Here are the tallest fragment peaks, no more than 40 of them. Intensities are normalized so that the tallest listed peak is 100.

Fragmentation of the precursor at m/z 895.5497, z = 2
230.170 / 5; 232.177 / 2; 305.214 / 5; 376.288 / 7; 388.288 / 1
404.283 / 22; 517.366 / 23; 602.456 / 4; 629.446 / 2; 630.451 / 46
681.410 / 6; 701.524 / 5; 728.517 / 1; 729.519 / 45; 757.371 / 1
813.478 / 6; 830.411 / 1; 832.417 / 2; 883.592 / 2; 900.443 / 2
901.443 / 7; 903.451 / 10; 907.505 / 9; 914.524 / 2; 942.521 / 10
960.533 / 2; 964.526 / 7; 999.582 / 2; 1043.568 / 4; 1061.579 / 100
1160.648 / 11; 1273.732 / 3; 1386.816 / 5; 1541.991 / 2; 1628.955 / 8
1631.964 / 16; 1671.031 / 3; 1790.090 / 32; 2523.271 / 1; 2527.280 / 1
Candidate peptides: {"[TMTpro]-VLLVPGPEK[TMTpro]ET": 0.99}
Modified residues: a TMTpro tag on the N-terminus and a TMTpro tag on K9
Formula: C70[13C]14H142N14[15N]4O23
Intensity explained: 84%
Bond coverage: 9 of 10
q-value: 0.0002
Species: Rattus norvegicus
Annotated peaks:
230.170 / 5 none; 232.177 / 2 none; 305.214 / 5 cleaved tag; 376.288 / 7 a1; 388.288 / 1 none
404.283 / 22 b1; 517.366 / 23 b2; 602.456 / 4 a3; 629.446 / 2 none; 630.451 / 46 b3
681.410 / 6 y3; 701.524 / 5 a4; 728.517 / 1 none; 729.519 / 45 b4; 757.371 / 1 none
813.478 / 6 internal-PGPEK[TMTpro]; 830.411 / 1 none; 832.417 / 2 none; 883.592 / 2 b6; 900.443 / 2 none
901.443 / 7 none; 903.451 / 10 none; 907.505 / 9 y5; 914.524 / 2 none; 942.521 / 10 internal-PGPEK[TMTpro]E
960.533 / 2 none; 964.526 / 7 y6; 999.582 / 2 none; 1043.568 / 4 y7-H2O; 1061.579 / 100 y7
1160.648 / 11 y8; 1273.732 / 3 y9; 1386.816 / 5 y10; 1541.991 / 2 b9; 1628.955 / 8 none
1631.964 / 16 none; 1671.031 / 3 b10; 1790.090 / 32 precursor; 2523.271 / 1 none; 2527.280 / 1 none

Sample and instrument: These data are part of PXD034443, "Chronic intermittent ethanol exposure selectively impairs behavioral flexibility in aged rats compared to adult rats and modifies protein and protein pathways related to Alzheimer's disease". In terms of species, the sample is from Rattus norvegicus. Recorded for this sample: material: hippocampus; time: aged (70 weeks old at start); tmt mix: ethanol gavage and water gavage rats; fraction: 11. Enzyme: trypsin. MS used: Q Exactive HF.